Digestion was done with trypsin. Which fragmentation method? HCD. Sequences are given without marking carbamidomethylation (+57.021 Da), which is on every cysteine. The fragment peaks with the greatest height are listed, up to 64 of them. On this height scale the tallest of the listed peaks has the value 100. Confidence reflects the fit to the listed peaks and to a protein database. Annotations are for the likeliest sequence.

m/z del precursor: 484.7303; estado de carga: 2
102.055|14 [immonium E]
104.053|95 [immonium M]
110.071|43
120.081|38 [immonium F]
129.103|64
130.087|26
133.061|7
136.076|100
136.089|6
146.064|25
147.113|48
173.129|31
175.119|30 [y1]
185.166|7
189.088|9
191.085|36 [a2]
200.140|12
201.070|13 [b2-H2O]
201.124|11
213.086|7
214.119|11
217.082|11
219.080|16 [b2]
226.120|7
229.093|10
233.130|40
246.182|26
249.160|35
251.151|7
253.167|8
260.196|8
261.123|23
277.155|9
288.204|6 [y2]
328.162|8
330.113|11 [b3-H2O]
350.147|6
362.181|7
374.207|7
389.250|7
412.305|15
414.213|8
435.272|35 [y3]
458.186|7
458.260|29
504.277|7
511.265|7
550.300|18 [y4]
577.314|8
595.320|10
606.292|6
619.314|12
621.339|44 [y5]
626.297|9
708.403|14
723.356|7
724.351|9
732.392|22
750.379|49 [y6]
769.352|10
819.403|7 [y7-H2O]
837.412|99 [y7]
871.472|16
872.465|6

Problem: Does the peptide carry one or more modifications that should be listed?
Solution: None to report.

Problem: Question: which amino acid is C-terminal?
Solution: Arginine [R].

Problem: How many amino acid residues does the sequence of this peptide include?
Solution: Residues: 8.

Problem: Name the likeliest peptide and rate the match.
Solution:
1. MSEADFIR | 99%

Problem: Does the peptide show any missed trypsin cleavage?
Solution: No, none.

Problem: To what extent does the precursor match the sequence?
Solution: The deviation from the calculated m/z of 484.7289 is +2.8 ppm.